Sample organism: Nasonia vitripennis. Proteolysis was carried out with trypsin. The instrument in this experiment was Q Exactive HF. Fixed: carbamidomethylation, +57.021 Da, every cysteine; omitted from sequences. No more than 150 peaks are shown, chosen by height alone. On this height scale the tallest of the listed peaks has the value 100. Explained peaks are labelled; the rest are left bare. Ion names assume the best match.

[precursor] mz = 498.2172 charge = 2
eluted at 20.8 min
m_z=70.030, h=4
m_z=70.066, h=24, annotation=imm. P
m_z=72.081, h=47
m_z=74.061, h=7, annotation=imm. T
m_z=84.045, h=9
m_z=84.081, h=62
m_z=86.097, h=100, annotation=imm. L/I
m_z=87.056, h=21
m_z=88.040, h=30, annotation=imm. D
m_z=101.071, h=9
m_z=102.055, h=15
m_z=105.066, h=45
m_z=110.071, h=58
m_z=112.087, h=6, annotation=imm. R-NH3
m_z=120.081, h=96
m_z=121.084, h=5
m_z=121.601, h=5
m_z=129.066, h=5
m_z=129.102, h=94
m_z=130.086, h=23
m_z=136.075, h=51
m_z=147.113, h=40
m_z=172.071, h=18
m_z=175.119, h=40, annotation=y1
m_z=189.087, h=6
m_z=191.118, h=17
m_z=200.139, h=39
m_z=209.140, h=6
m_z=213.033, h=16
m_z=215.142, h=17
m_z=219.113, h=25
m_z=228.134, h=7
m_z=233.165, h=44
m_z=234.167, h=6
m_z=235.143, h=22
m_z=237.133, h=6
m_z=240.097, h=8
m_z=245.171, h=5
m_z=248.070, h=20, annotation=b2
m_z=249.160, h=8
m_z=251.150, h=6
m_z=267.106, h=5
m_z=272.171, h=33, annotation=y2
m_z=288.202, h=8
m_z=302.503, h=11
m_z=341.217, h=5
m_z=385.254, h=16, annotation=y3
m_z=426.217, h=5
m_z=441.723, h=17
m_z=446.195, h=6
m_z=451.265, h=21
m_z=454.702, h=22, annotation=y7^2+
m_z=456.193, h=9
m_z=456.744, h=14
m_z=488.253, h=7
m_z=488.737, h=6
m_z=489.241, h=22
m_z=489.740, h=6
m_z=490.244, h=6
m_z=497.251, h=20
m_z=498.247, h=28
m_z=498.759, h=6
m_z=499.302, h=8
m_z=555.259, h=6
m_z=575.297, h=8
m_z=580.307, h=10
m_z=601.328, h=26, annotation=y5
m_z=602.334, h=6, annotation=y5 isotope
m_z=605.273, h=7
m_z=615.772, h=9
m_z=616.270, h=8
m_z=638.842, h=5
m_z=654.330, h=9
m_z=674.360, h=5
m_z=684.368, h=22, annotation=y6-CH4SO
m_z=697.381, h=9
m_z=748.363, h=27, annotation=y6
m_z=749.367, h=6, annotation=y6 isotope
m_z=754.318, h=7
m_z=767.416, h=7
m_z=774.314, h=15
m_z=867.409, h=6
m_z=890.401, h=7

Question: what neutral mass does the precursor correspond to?
Multiplying (m/z − 1.00728) by 2 gives a neutral mass of 994.420 Da.

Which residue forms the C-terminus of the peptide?
R (arginine).

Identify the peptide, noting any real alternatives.
1) SCM(ox)TDLPR: 99%
Apparently also in the isolation window: NLLVEHGGR [z=2] - b2 228.134, b3 341.217, y4 426.217, y5 555.259, y6 654.330, y7 767.416